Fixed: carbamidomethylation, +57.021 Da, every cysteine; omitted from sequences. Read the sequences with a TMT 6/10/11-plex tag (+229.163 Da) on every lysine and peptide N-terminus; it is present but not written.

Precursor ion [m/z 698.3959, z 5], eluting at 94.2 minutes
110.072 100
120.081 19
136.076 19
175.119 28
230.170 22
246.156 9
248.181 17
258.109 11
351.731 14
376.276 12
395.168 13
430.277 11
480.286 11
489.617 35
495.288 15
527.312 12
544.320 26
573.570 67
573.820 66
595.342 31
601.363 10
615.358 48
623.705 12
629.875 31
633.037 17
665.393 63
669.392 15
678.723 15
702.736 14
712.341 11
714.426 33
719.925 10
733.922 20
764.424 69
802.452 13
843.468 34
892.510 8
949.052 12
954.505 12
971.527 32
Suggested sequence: KDTGEVLGAHIFGLHAADLIQEVANAIAR
ID confidence: confident
Could also be: nothing close
Modifications: only the fixed ones
Molecular formula: C150[13C]8H257N41[15N]2O45
Calculated monoisotopic mass: 3486.9353 Da
Error: +2.2 ppm
Matched intensity: 74%
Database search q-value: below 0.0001
Precursor neutral mass: 3486.943 Da
Stretches of unproven order: K1-D2, T3-E5, V6-L7, F12-G13, A16-D18, A26-I27
Ions assigned:
  110.072 H immonium
  764.424 b18(3+)
  665.393 b9(2+)
  615.358 y6
  489.617 b10(3+)
  843.468 y8
  714.426 y7
  971.527 y9
  595.342 b13(3+)
  629.875 b8(2+)
  175.119 y1
  544.320 y5
  230.170 cleaved tag
  733.922 b10(2+)
  120.081 F immonium
  633.037 b14(3+)
  678.723 b15(3+)
  495.288 b5(2+)
  351.731 b2(2+)
  395.168 int. HAAD
  954.505 y9-17
  949.052 b14(2+)
  527.312 b11(3+)
  258.109 int. QE
  430.277 y4
  601.363 b7(2+)
  246.156 y2
  892.510 b13(2+)

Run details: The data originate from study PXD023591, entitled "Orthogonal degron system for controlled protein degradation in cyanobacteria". organism=Synechococcus elongatus PCC 7942 = FACHB-805. Sample details: strain: PCC 7942; method: TMT labelling, nanoLC-MS/MS Q Exactive HF-X, HCD DDA; mixed conditions: uninduced, 2 h induced, 4 h induced degron system (3 replicates each). Proteins were proteolysed with trypsin.